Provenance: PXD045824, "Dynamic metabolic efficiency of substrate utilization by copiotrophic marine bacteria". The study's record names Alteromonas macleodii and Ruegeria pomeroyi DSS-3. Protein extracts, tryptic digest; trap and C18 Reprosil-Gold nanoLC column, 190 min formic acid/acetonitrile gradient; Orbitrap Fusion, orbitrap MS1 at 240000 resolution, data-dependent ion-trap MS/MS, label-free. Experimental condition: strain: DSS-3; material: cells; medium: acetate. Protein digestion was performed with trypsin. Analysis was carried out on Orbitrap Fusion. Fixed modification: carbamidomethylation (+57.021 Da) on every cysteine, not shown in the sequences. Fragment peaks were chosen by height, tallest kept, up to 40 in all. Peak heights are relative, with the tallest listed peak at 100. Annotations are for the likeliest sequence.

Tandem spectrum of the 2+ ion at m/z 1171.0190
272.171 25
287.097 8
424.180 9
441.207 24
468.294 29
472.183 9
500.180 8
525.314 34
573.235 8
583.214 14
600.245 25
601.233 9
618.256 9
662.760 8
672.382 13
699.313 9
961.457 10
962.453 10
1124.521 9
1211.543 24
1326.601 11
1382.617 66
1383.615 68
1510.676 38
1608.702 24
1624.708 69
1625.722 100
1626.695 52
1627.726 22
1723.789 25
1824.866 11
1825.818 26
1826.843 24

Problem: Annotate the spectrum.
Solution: 272.171 = y2, 287.097 = internal GDN, 468.294 = y4, 500.180 = b5-NH3, 525.314 = y5, 600.245 = b6-H2O, 601.233 = b6-NH3, 618.256 = b6, 672.382 = y6, 699.313 = b7-H2O, 961.457 = y8, 962.453 = y8 13C, 1124.521 = y9, 1211.543 = y10, 1382.617 = y12, 1383.615 = y12 13C, 1510.676 = y13, 1624.708 = y14, 1625.722 = y14 13C, 1723.789 = y15

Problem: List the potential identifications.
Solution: VGDNMTVNQGNSYCEFGPVRP, very strong